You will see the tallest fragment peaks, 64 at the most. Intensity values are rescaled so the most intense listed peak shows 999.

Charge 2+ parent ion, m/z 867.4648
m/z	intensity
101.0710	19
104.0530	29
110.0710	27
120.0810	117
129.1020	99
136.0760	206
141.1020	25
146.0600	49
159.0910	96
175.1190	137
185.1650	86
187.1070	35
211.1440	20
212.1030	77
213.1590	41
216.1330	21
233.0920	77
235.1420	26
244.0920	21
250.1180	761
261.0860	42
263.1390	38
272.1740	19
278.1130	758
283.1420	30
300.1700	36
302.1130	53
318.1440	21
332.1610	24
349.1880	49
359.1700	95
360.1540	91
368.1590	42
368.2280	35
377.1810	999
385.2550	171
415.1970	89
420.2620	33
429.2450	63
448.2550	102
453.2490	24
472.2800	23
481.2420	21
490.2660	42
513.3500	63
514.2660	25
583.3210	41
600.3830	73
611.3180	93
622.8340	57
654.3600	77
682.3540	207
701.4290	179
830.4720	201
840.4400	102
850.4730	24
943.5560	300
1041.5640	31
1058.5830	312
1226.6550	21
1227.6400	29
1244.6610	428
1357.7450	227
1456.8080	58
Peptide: NYVIWDIETSKPLR
Confidence: near certain, 99%
Modified residues: none | Molecular formula: C80H124N20O23 | Share of listed intensity explained: 80% | Backbone bonds with an ion: 11 of 13 | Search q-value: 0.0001 | From protein: Eukaryotic translation initiation factor 3 subunit B (prt-1, Q7S464) | Organism: Neurospora crassa | Precursor neutral mass: 1732.915 Da
Peak assignments: 175.1190 [y1+ +R], 385.2550 [y3+ +PL], 513.3500 [y4+ +K], 600.3830 [y5+ +S], 701.4290 [y6+ +T], 830.4720 [y7+ +E], 943.5560 [y8+ +I], 472.2800 [y8++], 1058.5830 [y9+ +D], 1244.6610 [y10+ +W], 622.8340 [y10++], 1357.7450 [y11+ +I], 1456.8080 [y12+ +V], 278.1130 [b2+ +NY], 377.1810 [b3+ +V], 490.2660 [b4+ +I], 368.2280 [y3-NH3+], 1041.5640 [y9-NH3+], 1226.6550 [y10-H2O+], 1227.6400 [y10-NH3+], 261.0860 [b2-NH3+], 359.1700 [b3-H2O+], 360.1540 [b3-NH3+], 250.1180 [a2+], 349.1880 [a3+], 185.1650 [int. VI-CO], 211.1440 [int. PL], 213.1590 [int. VI], 216.1330 [int. SK], 235.1420 [int. YV-CO], 263.1390 [int. YV], 272.1740 [int. IW-CO], 300.1700 [int. IW], 302.1130 [int. WD], 415.1970 [int. IWD], 514.2660 [int. VIWD], 136.0760 [imm. Y], 159.0910 [imm. W]

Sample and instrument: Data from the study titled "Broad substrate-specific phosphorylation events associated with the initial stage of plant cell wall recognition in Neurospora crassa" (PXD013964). Organism: Neurospora crassa. Experimental condition: strain: FGSC 2489; genotype: wild type; medium: Vogel's salts, pre-grown on 2% sucrose; treatment: glucomannodextrins; dose: 2 mM; time: 2 minute. The sample was digested using trypsin. Acquisition instrument: Q Exactive.